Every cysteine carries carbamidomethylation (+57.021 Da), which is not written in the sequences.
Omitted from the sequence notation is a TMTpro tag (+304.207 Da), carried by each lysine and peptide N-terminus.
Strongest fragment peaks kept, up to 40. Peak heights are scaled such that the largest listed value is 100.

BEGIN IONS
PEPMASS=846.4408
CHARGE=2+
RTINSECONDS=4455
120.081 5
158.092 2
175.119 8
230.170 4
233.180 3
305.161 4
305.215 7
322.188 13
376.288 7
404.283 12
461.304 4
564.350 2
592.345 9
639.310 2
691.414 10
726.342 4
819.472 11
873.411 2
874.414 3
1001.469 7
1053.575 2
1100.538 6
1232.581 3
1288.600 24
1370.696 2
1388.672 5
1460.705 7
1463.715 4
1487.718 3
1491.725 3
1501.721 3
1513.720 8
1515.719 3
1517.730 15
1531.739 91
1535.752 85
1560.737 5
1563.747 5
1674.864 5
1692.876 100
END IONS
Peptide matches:
- VGMVQFSTSEFR: very high, 99%
PTMs: only the fixed ones; Elemental formula: C69[13C]7H119N17[15N]2O22S; Calculated mass: 1690.8673 Da; Precursor mass error: -0.2 ppm; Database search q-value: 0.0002; Source protein: Glutamate receptor 2 (Gria2, P19491); Protein positions: 46-57; Protein's organism: Rattus norvegicus; Order taken from the database: T8-E10
Peak labels: 120.081 imm(F), 158.092 y1-NH3, 175.119 y1, 305.161 y2-NH3, 305.215 tag ion, 322.188 y2, 376.288 a1, 404.283 b1, 461.304 b2, 564.350 a3, 592.345 b3, 639.310 y5, 691.414 b4, 726.342 y6, 819.472 b5, 873.411 y7, 1001.469 y8, 1053.575 b7, 1100.538 y9, 1288.600 y11, 1370.696 b10

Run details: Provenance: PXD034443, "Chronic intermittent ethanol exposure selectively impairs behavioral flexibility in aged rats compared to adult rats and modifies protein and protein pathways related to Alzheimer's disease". The material is from Rattus norvegicus. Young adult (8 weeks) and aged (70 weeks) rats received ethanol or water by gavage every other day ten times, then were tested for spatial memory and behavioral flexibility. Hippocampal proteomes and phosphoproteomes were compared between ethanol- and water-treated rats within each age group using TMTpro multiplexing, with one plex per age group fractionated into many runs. Experimental condition: material: hippocampus; time: aged (70 weeks old at start); tmt mix: ethanol gavage and water gavage rats; fraction: 9. The protease here was trypsin. What were the spectra measured on? Q Exactive HF.